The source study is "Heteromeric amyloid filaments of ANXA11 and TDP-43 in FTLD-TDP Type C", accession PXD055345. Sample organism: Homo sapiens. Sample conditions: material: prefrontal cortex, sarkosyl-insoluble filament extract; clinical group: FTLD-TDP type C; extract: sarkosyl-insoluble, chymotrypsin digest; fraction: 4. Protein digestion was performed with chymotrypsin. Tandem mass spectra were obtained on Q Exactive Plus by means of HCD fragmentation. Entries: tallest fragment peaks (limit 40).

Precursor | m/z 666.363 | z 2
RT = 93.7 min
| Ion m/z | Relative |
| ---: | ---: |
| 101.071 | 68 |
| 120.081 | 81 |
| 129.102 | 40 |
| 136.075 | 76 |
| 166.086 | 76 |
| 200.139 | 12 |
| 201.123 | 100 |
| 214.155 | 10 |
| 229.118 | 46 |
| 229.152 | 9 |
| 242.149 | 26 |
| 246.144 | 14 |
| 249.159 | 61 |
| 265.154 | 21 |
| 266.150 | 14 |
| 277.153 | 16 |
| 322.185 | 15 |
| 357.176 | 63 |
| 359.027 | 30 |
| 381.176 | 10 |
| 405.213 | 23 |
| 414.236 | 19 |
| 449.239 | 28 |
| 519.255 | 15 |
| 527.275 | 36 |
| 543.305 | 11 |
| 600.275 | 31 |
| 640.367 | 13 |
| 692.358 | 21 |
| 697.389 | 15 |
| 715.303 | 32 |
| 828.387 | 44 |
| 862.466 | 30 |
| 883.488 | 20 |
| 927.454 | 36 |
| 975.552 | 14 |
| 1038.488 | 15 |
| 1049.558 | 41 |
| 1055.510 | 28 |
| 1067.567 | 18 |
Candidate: DIQLGIKDPSVF (99%)
Modifications: none; Formula: C61H98N14O19; Theoretical neutral mass: 1330.7133 Da; Intensity explained: 58%; Cleavages seen: 8 of 11; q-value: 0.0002; From protein: Mammalian ependymin-related protein 1 (EPDR1, Q9UM22); Position in protein: 193-204; Organism: Homo sapiens
Fragment assignments: 101.071 imm. Q; 120.081 imm. F; 166.086 y1; 201.123 a2; 214.155 internal IQ-CO; 229.118 b2; 242.149 internal IQ; 265.154 y2; 357.176 b3; 414.236 internal GIKD; 449.239 y4; 527.275 b5; 543.305 y10-H2O²⁺; 640.367 b6; 692.358 y6; 862.466 y8; 883.488 b8; 975.552 y9; 1049.558 b10-H2O; 1067.567 b10